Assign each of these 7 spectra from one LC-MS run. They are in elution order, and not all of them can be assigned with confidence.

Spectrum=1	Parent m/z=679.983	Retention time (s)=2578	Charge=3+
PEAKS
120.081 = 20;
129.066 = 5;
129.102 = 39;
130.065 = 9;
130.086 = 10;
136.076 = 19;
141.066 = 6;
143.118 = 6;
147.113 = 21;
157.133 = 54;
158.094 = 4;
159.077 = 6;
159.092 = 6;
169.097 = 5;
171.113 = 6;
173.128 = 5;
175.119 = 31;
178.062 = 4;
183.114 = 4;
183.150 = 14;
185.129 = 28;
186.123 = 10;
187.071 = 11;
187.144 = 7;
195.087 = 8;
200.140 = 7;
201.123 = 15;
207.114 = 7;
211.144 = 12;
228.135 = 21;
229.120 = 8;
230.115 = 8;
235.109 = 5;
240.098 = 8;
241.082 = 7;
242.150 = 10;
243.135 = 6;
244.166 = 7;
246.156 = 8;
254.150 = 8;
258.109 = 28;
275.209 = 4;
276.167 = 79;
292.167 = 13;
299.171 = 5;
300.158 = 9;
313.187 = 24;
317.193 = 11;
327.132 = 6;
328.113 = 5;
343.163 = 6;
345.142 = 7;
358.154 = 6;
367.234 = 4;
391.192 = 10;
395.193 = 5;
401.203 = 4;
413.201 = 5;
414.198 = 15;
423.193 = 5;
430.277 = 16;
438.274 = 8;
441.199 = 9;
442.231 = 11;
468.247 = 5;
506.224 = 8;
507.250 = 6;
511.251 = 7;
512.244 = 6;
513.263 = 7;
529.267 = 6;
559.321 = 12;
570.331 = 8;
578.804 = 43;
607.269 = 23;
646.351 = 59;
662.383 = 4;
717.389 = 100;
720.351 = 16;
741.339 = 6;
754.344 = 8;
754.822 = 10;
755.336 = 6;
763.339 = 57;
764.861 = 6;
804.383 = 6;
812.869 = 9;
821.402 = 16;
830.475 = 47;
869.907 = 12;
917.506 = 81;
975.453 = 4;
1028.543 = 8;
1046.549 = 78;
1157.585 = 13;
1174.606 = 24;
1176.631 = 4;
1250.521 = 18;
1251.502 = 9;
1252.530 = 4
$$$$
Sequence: ADLNVPLDDNQTITDDTR with a sodium ion in place of a proton (+21.982 Da) (unlocalised)
Confidence in the match: probable, 90%
Other contenders: none in contention
Species: Arabidopsis thaliana
Peak assignments:
158.094 → y1-17
159.077 → a2
175.119 → y1
187.071 → b2
276.167 → y2
300.158 → b3
343.163 → internal-DLN
391.192 → y3
414.198 → b4
442.231 → internal-DLNV
506.224 → y4
513.263 → b5
607.269 → y5
720.351 → y6
754.344 → y13-18(2+)
754.822 → y13-17(2+)
763.339 → y13(2+)
804.383 → y7-17
812.869 → y14(2+)
821.402 → y7
869.907 → y15(2+)
975.453 → b9

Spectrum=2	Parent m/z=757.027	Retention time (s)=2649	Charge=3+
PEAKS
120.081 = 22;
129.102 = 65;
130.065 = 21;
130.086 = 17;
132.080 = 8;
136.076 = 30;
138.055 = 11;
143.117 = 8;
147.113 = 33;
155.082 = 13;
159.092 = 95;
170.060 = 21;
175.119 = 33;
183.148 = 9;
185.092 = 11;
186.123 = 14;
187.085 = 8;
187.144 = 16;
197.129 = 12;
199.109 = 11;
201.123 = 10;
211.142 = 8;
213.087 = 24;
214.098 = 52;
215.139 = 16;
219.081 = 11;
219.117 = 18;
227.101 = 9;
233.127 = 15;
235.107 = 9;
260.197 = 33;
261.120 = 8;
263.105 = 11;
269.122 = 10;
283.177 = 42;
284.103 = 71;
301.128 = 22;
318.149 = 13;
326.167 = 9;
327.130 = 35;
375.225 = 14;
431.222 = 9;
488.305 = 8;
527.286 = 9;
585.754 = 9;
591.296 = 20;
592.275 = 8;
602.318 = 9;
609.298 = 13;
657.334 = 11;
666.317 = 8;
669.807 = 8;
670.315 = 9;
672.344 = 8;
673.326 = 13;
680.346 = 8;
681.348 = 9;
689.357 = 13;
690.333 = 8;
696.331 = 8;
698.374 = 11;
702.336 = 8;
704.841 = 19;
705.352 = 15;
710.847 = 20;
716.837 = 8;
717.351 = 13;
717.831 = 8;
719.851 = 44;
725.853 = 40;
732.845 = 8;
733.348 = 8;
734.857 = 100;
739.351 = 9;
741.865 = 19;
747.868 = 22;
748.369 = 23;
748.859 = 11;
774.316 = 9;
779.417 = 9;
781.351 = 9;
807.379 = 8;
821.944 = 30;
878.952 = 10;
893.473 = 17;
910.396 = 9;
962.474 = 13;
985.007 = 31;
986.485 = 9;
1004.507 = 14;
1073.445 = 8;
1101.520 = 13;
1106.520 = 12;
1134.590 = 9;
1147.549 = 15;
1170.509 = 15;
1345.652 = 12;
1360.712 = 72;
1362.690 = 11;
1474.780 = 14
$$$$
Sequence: LTESPGLINSSPYEDGW(+31.99)MIK
Confidence in the match: possible, 50%
Other contenders: LTESPGLINSSPYEDGWM(+31.99)IK - unlikely, 25%; anything else - unlikely, 25%
Peak assignments, taking the likeliest candidate:
129.102 → y1-18
130.086 → y1-17
136.076 → immonium Y
147.113 → y1
159.092 → immonium W
187.144 → a2
197.129 → b2-18
215.139 → b2
260.197 → y2
326.167 → b3-18
585.754 → y9(2+)
591.296 → y4-18
592.275 → y4-17
609.298 → y4
666.317 → y5
698.374 → b7
781.351 → y6
910.396 → y7
1073.445 → y8
1170.509 → y9

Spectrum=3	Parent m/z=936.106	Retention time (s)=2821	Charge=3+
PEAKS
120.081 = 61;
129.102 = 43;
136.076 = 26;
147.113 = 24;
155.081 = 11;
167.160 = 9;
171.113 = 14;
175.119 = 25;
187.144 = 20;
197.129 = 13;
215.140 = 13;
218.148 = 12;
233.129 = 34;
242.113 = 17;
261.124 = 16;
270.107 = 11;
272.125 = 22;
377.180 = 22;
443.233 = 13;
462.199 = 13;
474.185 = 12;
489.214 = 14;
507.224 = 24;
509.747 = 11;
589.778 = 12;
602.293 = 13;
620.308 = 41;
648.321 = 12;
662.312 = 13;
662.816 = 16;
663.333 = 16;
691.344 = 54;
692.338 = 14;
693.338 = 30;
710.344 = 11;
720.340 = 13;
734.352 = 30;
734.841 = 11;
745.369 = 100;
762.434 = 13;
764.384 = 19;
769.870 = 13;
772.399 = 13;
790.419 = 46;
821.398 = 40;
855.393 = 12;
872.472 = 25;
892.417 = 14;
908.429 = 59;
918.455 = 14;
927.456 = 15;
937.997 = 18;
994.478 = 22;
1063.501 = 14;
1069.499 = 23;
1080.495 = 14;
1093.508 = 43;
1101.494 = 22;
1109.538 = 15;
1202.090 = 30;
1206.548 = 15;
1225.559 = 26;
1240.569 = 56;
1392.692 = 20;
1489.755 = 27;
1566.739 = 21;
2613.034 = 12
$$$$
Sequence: SGPYGQTFRPDNFVFGQSGAGNNW(+3.99)AK
Confidence in the match: unlikely, 35%
Other contenders: anything else - likely, 65%
Peak assignments:
120.081 → immonium F
129.102 → y1-18
136.076 → immonium Y
147.113 → y1
218.148 → y2
242.113 → b3
377.180 → internal-QTF
462.199 → b5
509.747 → y10-18(2+)
693.338 → y6
720.340 → internal-PDNFVF
734.841 → y14-18(2+)
821.398 → y8
908.429 → y9
994.478 → b9
1093.508 → y11
1206.548 → b11
1240.569 → y12
1566.739 → b14

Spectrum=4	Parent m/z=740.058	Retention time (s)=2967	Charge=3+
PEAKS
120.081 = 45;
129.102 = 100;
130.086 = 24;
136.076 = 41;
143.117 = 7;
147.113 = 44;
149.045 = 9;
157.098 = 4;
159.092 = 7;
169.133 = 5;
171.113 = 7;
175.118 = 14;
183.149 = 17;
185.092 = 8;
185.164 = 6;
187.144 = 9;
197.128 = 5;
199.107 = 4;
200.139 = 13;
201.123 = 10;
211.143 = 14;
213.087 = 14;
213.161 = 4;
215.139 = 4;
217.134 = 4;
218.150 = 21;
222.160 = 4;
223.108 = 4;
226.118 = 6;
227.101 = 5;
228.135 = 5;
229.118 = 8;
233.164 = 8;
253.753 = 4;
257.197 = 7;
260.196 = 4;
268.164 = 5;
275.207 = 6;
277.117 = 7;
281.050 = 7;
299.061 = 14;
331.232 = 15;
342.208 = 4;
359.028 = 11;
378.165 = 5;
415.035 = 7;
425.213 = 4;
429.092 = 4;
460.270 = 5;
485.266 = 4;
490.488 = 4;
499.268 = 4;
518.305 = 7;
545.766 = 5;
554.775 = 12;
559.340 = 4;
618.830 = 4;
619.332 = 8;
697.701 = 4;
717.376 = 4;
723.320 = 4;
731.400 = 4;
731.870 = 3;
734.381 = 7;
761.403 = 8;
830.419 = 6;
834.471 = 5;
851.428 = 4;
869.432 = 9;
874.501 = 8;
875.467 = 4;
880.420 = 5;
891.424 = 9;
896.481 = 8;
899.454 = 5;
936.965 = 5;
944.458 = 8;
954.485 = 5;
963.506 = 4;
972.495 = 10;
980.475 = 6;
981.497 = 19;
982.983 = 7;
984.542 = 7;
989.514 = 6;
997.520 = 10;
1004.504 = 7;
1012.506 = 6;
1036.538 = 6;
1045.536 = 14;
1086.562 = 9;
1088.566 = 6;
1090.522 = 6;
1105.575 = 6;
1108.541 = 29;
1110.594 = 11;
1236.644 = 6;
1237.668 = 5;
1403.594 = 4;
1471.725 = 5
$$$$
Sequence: KKFETLSYLPDLSDVELAK and a sodium ion in place of a proton (+21.982 Da), position not fixed by the fragments
Confidence in the match: probable, 90%
Other contenders: none in contention
Peak assignments:
120.081 → immonium F
129.102 → b2(2+)
130.086 → y1-17
136.076 → immonium Y
147.113 → y1
183.149 → internal-LP-28
187.144 → internal-TL-28
197.128 → internal-TL-18
200.139 → y2-18
201.123 → y2-17
211.143 → internal-LP
215.139 → internal-TL
218.150 → y2
229.118 → internal-VE
257.197 → b2
277.117 → internal-FE
331.232 → y3
378.165 → internal-FET
460.270 → y4
499.268 → b8(2+)
545.766 → y10-18(2+)
554.775 → y10(2+)
559.340 → y5
734.381 → precursor-17(3+)
761.403 → y7
830.419 → b14(2+)
834.471 → b7
874.501 → y8
899.454 → y16-17(2+)
944.458 → b16(2+)
972.495 → y17-18(2+)
981.497 → y17(2+)
997.520 → b8
1036.538 → b18(2+)
1045.536 → y18(2+)
1090.522 → y10-18
1108.541 → y10
1471.725 → y13

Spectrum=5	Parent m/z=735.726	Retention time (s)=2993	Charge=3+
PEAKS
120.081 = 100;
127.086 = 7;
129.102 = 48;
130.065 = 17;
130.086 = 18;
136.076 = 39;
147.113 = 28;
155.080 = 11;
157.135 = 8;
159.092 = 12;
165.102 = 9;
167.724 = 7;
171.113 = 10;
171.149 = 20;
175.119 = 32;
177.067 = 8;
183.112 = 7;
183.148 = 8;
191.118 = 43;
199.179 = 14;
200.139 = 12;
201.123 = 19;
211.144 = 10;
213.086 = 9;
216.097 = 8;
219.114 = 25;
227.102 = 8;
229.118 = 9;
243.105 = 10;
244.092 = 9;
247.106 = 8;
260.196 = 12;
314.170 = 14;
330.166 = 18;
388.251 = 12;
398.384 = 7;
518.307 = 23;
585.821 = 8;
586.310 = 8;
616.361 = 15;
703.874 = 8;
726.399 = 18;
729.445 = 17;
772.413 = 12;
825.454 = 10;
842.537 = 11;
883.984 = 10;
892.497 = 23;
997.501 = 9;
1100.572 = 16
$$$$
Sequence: AFSDPPKTEQNFLILDQLK via the M+1 peak
Confidence in the match: probable, 90%
Other contenders: none in contention
Chemical formula: C101H158N24O31 | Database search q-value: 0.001 | Stretches of unproven order: A1-F2, S3-D4, P5-F12, L15-D16
Peak assignments:
120.081 → immonium F
129.102 → y1-18
130.086 → y1-17
147.113 → y1
191.118 → a2
219.114 → b2
260.196 → y2
388.251 → y3
616.361 → y5
729.445 → y6
842.537 → y7
883.984 → y15-17(2+)
892.497 → y15(2+)

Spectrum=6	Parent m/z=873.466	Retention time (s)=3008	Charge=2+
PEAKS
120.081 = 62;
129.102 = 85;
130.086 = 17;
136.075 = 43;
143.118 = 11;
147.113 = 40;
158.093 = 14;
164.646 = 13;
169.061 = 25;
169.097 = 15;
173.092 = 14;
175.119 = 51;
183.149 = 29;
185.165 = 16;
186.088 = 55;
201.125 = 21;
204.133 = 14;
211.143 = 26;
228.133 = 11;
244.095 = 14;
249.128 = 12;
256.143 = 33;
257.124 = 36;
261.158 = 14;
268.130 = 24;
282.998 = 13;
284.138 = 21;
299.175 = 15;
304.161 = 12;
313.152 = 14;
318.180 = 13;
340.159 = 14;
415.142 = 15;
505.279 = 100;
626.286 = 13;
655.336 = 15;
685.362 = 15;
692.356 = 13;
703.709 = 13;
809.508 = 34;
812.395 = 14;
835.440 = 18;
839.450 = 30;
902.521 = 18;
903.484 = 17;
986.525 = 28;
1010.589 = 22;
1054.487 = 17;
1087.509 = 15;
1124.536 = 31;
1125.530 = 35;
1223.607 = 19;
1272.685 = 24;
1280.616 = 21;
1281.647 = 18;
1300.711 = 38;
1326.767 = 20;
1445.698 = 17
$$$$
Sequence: GQATSPTSIINGLPFNK via the M+1 peak
Confidence in the match: probable, 90%
Other contenders: none in contention
Chemical formula: C77H125N21O25 | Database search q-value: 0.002 | Stretches of unproven order: G1-Q2, T4-S5, P6-I9, I10-L13, P14-F15
Peak assignments:
120.081 → immonium F
129.102 → y1-18
130.086 → y1-17
147.113 → y1
158.093 → a2
169.061 → b2-17
186.088 → b2
257.124 → b3
261.158 → y2
340.159 → b4-18
505.279 → y4
626.286 → b7-17
835.440 → y16-18(2+)
902.521 → y8
1223.607 → b13-17
1300.711 → y12

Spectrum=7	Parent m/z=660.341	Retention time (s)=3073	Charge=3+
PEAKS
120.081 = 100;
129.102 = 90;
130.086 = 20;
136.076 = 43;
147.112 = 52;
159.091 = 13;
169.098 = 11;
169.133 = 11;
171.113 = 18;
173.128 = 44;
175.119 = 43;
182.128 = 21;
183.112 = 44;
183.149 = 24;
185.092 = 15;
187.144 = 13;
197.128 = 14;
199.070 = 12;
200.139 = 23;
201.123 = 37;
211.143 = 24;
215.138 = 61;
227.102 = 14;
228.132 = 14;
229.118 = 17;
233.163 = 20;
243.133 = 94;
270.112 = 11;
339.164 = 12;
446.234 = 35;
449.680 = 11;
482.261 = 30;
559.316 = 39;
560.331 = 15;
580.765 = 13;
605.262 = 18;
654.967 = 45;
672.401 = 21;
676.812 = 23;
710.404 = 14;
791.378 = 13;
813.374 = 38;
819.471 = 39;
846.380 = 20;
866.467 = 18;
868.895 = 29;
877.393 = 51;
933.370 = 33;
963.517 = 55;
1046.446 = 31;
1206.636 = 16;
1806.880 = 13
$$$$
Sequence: NREQM(+15.99)EEILFLLSPSR via the M+1 peak
Confidence in the match: probable, 90%
Other contenders: none in contention
Chemical formula: C85H140N24O28S | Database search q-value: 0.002 | Stretches of unproven order: N1-E7, S13-S15
Peak assignments:
120.081 → immonium F
175.119 → y1
446.234 → y4
559.316 → y5
672.401 → y6
819.471 → y7
933.370 → b7
1046.446 → b8

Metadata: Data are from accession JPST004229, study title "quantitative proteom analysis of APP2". This sample is of Arabidopsis thaliana origin. Enzymatic digestion was performed using trypsin. Fragmentation: HCD; instrument: Orbitrap Exploris 480.